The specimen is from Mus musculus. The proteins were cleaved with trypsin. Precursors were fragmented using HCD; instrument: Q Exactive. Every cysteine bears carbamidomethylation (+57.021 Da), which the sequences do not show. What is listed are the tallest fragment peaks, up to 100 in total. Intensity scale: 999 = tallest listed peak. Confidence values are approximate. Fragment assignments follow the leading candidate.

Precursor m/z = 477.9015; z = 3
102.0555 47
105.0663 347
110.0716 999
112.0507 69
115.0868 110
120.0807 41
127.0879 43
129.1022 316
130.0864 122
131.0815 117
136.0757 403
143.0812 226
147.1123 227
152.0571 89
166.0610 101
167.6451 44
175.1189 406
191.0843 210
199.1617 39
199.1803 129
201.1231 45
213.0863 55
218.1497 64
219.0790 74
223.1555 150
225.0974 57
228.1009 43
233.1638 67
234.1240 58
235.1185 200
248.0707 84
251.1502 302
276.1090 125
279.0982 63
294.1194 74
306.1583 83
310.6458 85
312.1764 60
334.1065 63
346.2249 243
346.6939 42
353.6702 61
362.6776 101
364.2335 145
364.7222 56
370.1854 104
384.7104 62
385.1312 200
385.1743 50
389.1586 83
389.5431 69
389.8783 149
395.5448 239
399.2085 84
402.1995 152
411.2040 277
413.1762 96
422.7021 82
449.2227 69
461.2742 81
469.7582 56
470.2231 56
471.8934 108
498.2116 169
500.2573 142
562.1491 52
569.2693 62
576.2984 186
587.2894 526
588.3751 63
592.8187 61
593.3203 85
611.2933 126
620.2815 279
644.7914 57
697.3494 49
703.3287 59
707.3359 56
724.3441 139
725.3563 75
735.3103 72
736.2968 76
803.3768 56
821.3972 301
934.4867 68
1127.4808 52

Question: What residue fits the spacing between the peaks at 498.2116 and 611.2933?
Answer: It works out to 113.0817, which fits leucine or isoleucine (L/I) (residue mass 113.0841).

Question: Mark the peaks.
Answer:
110.0716 imm H
175.1189 y(1)
248.0707 b(2)
312.1764 y(2)
353.6702 y(6)-H2O 2+
362.6776 y(6) 2+
364.2335 internal HLI
385.1312 b(3)
395.5448 y(10) 3+
399.2085 y(3)
402.1995 y(7)-H2O 2+
411.2040 y(7) 2+
413.1762 internal HSTS
471.8934 p-H2O 3+
498.2116 b(4)
500.2573 y(4)
569.2693 y(5)-H2O
587.2894 y(5)
592.8187 y(10) 2+
593.3203 y(10) 2+ 13C
611.2933 b(5)
620.2815 b(11)-H2O 2+
724.3441 y(6)
821.3972 y(7)
934.4867 y(8)

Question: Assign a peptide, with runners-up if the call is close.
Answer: SCHLIPHSTSHR - 99%